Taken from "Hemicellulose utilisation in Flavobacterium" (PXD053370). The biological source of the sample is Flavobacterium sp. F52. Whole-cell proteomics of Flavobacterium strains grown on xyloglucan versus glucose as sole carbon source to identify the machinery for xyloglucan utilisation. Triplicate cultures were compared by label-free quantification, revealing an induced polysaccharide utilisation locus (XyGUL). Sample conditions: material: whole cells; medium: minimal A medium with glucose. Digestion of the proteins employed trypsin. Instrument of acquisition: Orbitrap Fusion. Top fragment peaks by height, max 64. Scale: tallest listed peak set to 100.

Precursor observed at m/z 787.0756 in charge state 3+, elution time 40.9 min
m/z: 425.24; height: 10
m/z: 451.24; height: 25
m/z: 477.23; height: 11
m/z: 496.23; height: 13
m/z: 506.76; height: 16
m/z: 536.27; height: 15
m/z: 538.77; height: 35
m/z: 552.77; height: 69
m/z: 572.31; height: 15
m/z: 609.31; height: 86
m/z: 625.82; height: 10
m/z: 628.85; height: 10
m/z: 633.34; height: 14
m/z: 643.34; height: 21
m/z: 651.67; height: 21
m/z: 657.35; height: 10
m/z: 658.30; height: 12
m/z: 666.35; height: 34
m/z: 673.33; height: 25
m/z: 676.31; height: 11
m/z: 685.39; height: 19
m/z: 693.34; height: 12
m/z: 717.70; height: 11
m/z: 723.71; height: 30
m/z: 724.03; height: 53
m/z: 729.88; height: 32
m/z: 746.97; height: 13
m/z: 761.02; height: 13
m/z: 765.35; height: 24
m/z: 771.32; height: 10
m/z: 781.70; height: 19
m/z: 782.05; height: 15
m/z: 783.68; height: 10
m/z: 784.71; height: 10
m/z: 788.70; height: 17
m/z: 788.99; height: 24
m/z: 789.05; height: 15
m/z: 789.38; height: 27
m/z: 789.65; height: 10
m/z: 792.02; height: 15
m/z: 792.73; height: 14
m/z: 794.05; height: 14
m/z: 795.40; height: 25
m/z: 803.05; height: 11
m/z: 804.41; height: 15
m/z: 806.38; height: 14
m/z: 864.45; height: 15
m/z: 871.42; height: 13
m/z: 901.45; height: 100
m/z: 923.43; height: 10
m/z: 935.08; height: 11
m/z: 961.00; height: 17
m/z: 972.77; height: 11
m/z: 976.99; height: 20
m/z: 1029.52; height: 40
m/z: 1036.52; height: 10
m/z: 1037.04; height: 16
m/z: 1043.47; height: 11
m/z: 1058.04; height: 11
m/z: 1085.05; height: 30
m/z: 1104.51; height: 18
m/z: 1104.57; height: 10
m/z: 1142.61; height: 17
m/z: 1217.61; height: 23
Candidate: QRFDEISDLIIQPDVISDQK, 90%
Modifications: none; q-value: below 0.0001; Source protein: Peptide chain release factor 1 (prfA, A0A444VYB4); Measured neutral mass: 2358.205 Da; Stretches of unproven order: Q1-E5, S7-D8, D14-I16, S17-K20
Fragment ions:
- y4, 477.23
- y7, 804.41
- y8, 901.45
- y8++, 451.24
- y9, 1029.52
- y10, 1142.61
- b5, 676.31
- b6, 789.38
- b8++, 496.23
- b9, 1104.51
- b9++, 552.77
- b10, 1217.61
- b10++, 609.31
- b12++, 729.88
- y5-H2O, 572.31
- y9-NH3++, 506.76
- b5-H2O, 658.30
- b11-NH3++, 657.35
- b17-NH3++, 976.99
- internal PDVI, 425.24